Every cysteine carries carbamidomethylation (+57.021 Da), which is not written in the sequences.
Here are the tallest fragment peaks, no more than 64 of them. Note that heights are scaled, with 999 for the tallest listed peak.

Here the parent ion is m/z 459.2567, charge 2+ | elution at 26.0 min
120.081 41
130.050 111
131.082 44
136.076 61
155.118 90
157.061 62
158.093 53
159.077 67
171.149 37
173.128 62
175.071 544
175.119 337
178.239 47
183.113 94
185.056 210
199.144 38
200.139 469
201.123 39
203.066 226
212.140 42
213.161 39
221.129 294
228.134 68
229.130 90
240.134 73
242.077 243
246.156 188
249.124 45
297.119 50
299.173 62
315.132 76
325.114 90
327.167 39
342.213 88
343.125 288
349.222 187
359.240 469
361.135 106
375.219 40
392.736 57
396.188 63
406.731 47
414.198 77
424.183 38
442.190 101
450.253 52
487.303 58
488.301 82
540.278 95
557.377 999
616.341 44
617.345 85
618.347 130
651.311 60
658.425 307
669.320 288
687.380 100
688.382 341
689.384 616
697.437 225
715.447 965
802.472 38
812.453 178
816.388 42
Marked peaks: 175.119 [y1 +R], 246.156 [y2 +A], 359.240 [y3 +L], 557.377 [y5 +VV], 658.425 [y6 +T], 715.447 [y7 +G], 802.472 [y8 +S], 203.066 [b2 +DS], 361.135 [b4 +GT], 158.093 [y1-NH3], 229.130 [y2-NH3], 342.213 [y3-NH3], 697.437 [y7-H2O], 349.222 [y7-H2O++], 392.736 [y8-H2O++], 185.056 [b2-H2O], 242.077 [b3-H2O], 343.125 [b4-H2O], 442.190 [b5-H2O], 175.071 [a2], 450.253 [parent-H2O++], 131.082 [int(GT-CO)], 159.077 [int(GT)], 171.149 [int(VV-CO)], 173.128 [int(TV-CO)], 183.113 [int(TV-H2O)], 199.144 [int(VV)], 201.123 [int(TV)], 213.161 [int(VL)]
Sequence: DSGTVVLAR
Assignment confidence: 50%
Also possible: DSGTVVIAR - 50%
Precursor neutral mass: 916.499 Da
Probably co-isolated: NIAELQAR [z=2] - 228.134 [b2], 299.173 [b3], 487.303 [y4], 616.341 [y5], 687.380 [y6]

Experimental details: organism=Moorella thermoacetica ATCC 39073. Recorded for this sample: strain: ATCC 39073. The protease here was trypsin. Setup: Orbitrap Fusion Lumos, HCD.